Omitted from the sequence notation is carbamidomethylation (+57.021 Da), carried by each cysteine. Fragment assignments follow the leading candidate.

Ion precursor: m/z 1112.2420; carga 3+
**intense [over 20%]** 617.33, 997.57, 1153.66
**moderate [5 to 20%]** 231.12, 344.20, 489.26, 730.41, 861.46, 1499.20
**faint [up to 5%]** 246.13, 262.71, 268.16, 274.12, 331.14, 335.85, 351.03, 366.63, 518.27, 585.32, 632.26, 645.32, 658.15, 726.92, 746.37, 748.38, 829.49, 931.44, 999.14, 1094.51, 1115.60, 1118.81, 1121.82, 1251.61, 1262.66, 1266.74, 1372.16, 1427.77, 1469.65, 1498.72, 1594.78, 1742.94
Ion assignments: 489.26 (y5); 617.33 (y7); 730.41 (y8); 997.57 (y11); 1153.66 (y13); 1266.74 (y14); 231.12 (b2); 344.20 (b3); 861.46 (b8); 246.13 (LC-CO internal); 268.16 (VPA internal); 274.12 (LC internal); 331.14 (CIG internal)
Call: MVIPVSAYLDGQYGVSDLCIGVPAVIGAGGVEK
Confidence: fairly high, 90%
PTMs: only the fixed ones; Chemical formula: C149H240N36O46S2; Precursor mass error: +1.6 ppm; Matched intensity: 76%; Bonds covered: 9 of 32; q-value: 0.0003; Protein match: Malate dehydrogenase (mdh, A0A060HG74); Position in protein: 242-274; Protein's organism: Nitrososphaera viennensis; Measured neutral mass: 3333.704 Da; Residues the ladder does not order: M1-V2, P4-Y8, L9-C19, G21-V22, P23-V25, G27-A28, G29-K33

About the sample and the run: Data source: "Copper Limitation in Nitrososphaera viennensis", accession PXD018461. The sample was prepared from Nitrososphaera viennensis EN76. The sample: strain: EN76; material: cells; treatment: copper limitation (TETA chelator); time: 13 days; extract: TRIzol protein extract. Proteolytic enzyme: trypsin. The mass spectrometer used for acquisition was Q Exactive Plus. Note that fragments of known charge are reported as if singly charged.